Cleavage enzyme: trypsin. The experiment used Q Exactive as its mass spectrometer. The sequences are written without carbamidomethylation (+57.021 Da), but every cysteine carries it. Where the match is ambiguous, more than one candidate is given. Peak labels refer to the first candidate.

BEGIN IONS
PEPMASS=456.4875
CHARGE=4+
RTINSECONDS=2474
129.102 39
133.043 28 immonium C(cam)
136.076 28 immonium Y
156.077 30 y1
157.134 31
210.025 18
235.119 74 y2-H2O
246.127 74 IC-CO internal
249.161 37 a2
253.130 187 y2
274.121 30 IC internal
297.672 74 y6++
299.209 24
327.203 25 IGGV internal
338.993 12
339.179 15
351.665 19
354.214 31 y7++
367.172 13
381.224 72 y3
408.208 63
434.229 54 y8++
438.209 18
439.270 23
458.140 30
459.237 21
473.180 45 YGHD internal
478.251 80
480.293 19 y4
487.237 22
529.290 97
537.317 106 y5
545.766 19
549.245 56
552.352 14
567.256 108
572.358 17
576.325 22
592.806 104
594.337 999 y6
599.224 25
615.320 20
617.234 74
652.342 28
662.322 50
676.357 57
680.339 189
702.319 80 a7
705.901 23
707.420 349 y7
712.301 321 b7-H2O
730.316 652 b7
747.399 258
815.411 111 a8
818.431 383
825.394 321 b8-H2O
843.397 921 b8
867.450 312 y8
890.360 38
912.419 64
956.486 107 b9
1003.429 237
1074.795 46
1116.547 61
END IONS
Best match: LYGHDGSLICIGGVKPH, 0.99
Elemental formula: C81H127N23O23S | Explained intensity: 68% | Cleavages seen: 10 of 16 | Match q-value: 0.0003 | Precursor neutral mass: 1821.921 Da